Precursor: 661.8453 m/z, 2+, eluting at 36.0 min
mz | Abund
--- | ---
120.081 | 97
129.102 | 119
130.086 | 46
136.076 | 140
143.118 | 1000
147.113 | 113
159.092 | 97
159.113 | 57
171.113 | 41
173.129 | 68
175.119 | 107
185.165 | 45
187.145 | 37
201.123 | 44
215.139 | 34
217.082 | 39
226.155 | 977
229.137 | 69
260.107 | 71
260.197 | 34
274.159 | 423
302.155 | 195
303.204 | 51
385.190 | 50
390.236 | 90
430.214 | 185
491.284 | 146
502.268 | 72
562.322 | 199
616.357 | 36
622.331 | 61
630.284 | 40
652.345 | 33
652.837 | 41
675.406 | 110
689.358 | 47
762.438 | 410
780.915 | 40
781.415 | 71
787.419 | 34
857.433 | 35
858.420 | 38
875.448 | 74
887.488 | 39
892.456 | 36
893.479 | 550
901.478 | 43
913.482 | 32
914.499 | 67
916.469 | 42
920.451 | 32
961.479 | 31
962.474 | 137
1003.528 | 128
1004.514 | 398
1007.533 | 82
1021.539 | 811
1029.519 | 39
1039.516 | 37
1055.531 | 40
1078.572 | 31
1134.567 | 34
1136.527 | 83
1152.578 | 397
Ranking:
1) (+57.02)-LMQMSLATSGVK: fair, 70%
2) anything else: speculative, 30%
Peak assignments: 129.10 -> y1-H2O, 130.09 -> y1-NH3, 143.12 -> a1, 147.11 -> y1, 171.11 -> b1, 173.13 -> int. SL-CO, 201.12 -> int. SL, 260.11 -> int. MQ, 274.16 -> a2, 302.16 -> b2, 303.20 -> y3, 390.24 -> y4, 430.21 -> b3, 491.28 -> y5, 502.27 -> y10-H2O(2+), 562.32 -> y6, 652.84 -> prec-H2O(2+), 675.41 -> y7, 762.44 -> y8, 893.48 -> y9, 1003.53 -> y10-H2O, 1004.51 -> y10-NH3, 1021.54 -> y10, 1134.57 -> y11-H2O, 1152.58 -> y11

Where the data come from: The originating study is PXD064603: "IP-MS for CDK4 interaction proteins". The specimen is from Homo sapiens. Sample details: strain: HEK-293T; material: cells; genotype: Flag-CDK4 overexpression; treatment: anti-Flag immunoprecipitation; time: 48 h after transfection; extract: Flag M2-agarose pull-down, SDS-PAGE. Proteolytic enzyme: trypsin. MS2 spectra: HCD, acquired on Orbitrap Fusion Lumos.